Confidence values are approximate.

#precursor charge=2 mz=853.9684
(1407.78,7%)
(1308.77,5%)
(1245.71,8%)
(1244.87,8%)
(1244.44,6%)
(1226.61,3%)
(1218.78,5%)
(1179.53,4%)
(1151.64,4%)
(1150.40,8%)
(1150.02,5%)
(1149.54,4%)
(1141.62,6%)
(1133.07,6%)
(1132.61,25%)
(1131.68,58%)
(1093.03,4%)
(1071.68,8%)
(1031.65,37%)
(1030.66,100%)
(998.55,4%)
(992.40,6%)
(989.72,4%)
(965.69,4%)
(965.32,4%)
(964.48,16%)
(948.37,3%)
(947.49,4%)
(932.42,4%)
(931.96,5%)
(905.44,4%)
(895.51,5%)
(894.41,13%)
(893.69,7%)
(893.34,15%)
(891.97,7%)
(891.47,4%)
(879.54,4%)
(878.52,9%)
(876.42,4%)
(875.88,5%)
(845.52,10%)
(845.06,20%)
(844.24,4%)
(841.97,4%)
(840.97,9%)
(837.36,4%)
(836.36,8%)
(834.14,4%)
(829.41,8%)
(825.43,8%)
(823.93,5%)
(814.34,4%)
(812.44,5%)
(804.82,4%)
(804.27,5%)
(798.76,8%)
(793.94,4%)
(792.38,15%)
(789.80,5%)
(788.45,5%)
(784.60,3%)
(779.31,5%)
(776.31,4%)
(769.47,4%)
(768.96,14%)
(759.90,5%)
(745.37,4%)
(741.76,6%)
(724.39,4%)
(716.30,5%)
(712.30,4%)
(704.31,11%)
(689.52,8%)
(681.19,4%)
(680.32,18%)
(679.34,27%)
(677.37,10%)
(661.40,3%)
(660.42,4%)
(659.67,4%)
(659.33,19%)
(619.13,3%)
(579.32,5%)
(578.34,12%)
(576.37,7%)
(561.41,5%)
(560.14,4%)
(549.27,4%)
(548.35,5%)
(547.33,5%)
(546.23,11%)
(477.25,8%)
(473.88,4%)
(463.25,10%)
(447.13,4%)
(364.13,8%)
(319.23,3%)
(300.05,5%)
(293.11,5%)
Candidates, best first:
#1 VAEYLTPMLTEALKK, near certain
PTMs: none
Elemental formula: C78H131N17O23S
Calculated monoisotopic mass: 1705.9324 Da
Precursor mass error: -6.0 ppm
Bonds covered: 7 of 14
Species: Prymnesium parvum
Residues whose order the peaks leave open: V1-A2, P7-M8, T10-K15
Peak annotations: 300.05 is b3 | 463.25 is b4 | 548.35 is a5 | 576.37 is b5 | 659.33 is b6-18 | 677.37 is b6 | 689.52 is y6 | 704.31 is y12^2+ | 768.96 is y13^2+ | 784.60 is y7-18 | 845.06 is prec-18^2+ | 905.44 is b8 | 1030.66 is y9 | 1031.65 is y9 13C | 1131.68 is y10 | 1132.61 is y10 13C | 1244.87 is y11 | 1407.78 is y12

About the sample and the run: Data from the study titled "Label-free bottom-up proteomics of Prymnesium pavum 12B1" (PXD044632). Sample from Prymnesium parvum. Recorded for this sample: strain: 12B1; material: lyophilized cell pellet; extract: tryptic peptides (urea/SDS lysate). The digestion used trypsin. Fragment spectra were generated by CID and measured on Orbitrap Fusion. Fragment tolerance: 0.5 m/z.